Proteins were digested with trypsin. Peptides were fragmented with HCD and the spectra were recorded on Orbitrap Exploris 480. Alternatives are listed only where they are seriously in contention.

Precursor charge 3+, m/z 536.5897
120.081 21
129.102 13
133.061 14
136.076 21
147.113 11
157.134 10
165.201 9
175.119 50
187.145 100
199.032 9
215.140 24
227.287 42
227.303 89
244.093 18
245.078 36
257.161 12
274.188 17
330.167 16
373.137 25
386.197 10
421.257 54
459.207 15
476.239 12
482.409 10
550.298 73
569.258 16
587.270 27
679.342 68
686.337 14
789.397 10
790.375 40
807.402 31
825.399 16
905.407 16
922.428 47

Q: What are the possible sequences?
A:
* TLDEQVDQEEFVR, probability 0.99

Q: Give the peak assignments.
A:
* 175.119 = y1
* 274.188 = y2
* 421.257 = y3
* 550.298 = y4
* 679.342 = y5
* 807.402 = y6
* 922.428 = y7
* 215.140 = b2
* 330.167 = b3
* 459.207 = b4
* 587.270 = b5
* 686.337 = b6
* 257.161 = y2-NH3
* 789.397 = y6-H2O
* 790.375 = y6-NH3
* 905.407 = y7-NH3
* 569.258 = b5-H2O
* 187.145 = a2
* 244.093 = int DQ
* 245.078 = int DE
* 373.137 = int DEQ
* 120.081 = F immonium